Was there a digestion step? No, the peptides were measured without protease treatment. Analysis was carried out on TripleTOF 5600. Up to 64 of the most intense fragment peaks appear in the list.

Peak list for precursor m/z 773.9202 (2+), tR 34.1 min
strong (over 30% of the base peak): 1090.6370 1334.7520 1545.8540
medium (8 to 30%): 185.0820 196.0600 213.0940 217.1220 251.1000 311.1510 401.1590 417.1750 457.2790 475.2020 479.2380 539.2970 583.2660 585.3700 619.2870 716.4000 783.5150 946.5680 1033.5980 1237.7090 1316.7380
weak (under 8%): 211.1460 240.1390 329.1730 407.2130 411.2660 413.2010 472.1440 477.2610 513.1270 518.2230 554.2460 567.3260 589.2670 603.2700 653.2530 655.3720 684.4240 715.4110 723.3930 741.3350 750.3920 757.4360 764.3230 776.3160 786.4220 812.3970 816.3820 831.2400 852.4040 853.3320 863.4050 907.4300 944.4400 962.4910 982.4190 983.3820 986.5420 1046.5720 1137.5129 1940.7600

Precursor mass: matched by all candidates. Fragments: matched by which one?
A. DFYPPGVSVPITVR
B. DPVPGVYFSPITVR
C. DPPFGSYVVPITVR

Option C.

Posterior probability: 0.99
Peak identities:
b2 213.09
int(VPIT) 411.27
b6-H2O 583.27
y5 585.37
y6 684.42
y13²⁺ 716.40
b7 764.32
y7 783.52
b8 863.41
b9-H2O 944.44
y8 946.57
b9 962.49
y9 1033.60
y10 1090.64
y11 1237.71
y12-H2O 1316.74
y12 1334.75